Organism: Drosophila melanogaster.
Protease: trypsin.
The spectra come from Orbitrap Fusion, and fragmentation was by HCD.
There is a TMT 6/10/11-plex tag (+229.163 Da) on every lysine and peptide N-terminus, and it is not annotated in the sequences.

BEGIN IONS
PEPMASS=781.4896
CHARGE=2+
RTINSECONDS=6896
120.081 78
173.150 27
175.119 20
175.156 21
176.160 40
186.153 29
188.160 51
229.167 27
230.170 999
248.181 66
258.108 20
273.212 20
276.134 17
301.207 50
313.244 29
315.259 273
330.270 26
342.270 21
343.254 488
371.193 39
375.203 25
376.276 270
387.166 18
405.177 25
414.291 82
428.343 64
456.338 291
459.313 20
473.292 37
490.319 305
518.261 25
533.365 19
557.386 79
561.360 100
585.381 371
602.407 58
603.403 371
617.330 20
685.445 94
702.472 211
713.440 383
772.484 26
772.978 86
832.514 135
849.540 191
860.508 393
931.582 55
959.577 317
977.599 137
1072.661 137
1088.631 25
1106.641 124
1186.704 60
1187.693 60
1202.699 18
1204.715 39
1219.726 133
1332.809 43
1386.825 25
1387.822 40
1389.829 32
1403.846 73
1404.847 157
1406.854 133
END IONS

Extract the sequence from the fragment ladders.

The precursor at m/z 781.4896, charge 2+, has a neutral mass of 1560.965 Da.

From a start of water plus a proton (19.018), the y ions read from the C-terminal end:
y1 376.276: +357.258 = K(+229.16)
y2 490.319: +114.043 = N
y3 603.403: +113.084 = L/I
y4 702.472: +99.069 = V
y5 849.540: +147.068 = F
y6 977.599: +128.059 = Q
y7 1106.641: +129.042 = E
y8 1219.726: +113.085 = L/I
Beyond the last y ion, up to the whole peptide (MH+): 342.25 = L/I with the terminal +229.16

b ions in order from the N-terminus, measured from a proton (1.007):
b1 343.254: +342.247 = L/I with the terminal +229.16
b2 456.338: +113.084 = L/I
b3 585.381: +129.043 = E
b4 713.440: +128.059 = Q
b5 860.508: +147.068 = F
b6 959.577: +99.069 = V
b7 1072.661: +113.084 = L/I
b8 1186.704: +114.043 = N
What is left from the last b ion to MH+ less water: 357.26 = K(+229.16)

The peptide that matches is LLEQFVLNK, with a calculated mass of 1560.965 Da. The steps do not tell L from I, so the letters chosen there are not shown by the ladders.

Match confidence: almost certain
Fragment assignments: imm. F at 120.081 | tag ion at 230.170 | int(EQ) at 258.108 | int(QF) at 276.134 | a1 at 315.259 | b1 at 343.254 | int(LEQ) at 371.193 | int(QFV) at 375.203 | y1 at 376.276 | int(EQF-H2O) at 387.166 | int(EQF) at 405.177 | a2 at 428.343 | b2 at 456.338 | y2-NH3 at 473.292 | y2 at 490.319 | int(LEQF) at 518.261 | a3 at 557.386 | b3 at 585.381 | y3 at 603.403 | y4-NH3 at 685.445 | y4 at 702.472 | b4 at 713.440 | p-H2O²⁺ at 772.484 | p-NH3²⁺ at 772.978 | y5-NH3 at 832.514 | y5 at 849.540 | b5 at 860.508 | a6 at 931.582 | b6 at 959.577 | y6 at 977.599 | b7 at 1072.661 | y7-H2O at 1088.631 | y7 at 1106.641 | b8 at 1186.704 | y8-NH3 at 1202.699 | y8 at 1219.726